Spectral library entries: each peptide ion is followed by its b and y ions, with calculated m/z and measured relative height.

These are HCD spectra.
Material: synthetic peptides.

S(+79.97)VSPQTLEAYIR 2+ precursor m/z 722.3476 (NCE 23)
175.119 40 y1+
267.074 70 b2+
288.203 40 y2+
354.106 180 b3+
451.266 50 y3+
522.303 70 y4+
545.798 999 y9++
579.217 20 b5+
589.314 470 y10++
651.346 130 y5+
680.265 20 b6+
764.430 80 y6+
793.349 20 b7+
865.478 80 y7+
922.392 10 b8+
993.536 20 y8+
1090.589 340 y9+
1177.621 60 y10+

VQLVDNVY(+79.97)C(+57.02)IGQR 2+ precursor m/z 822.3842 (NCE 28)
175.119 190 y1+
228.134 999 b2+
303.178 40 y2+
341.218 649 b3+
360.199 270 y3+
440.287 50 b4+
473.283 40 y4+
633.314 140 y5+
876.343 569 y6+
975.412 170 y7+
1089.455 310 y8+
1204.482 759 y9+
1303.550 450 y10+
1416.634 310 y11+

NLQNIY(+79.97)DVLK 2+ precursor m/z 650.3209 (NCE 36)
147.113 699 y1+
228.134 659 b2+
260.197 430 y2+
356.193 420 b3+
359.265 320 y3+
415.707 60 y6++
470.236 60 b4+
474.292 330 y4+
717.322 999 y5+
830.406 430 y6+
944.449 829 y7+
1072.507 40 y8+

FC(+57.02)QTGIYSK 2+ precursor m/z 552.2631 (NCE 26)
147.113 60 y1+
234.145 170 y2+
308.106 639 b2+
397.208 240 y3+
398.714 10 y7++
436.165 80 b3+
478.729 430 y8++
510.292 30 y4+
537.213 40 b4+
567.314 220 y5+
594.234 20 b5+
668.361 450 y6+
707.318 50 b6+
796.420 999 y7+
870.381 20 b7+
956.451 240 y8+

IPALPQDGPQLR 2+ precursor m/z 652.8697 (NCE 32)
175.119 30 y1+
211.144 110 b2+
282.181 589 b3+
395.265 90 b4+
455.741 270 y8++
512.283 70 y9++
513.314 20 y4+
570.336 250 y5+
596.328 180 y11++
685.363 60 y6+
735.404 10 b7+
813.421 50 y7+
910.474 999 y8+
1023.558 70 y9+
1094.595 130 y10+
1191.648 40 y11+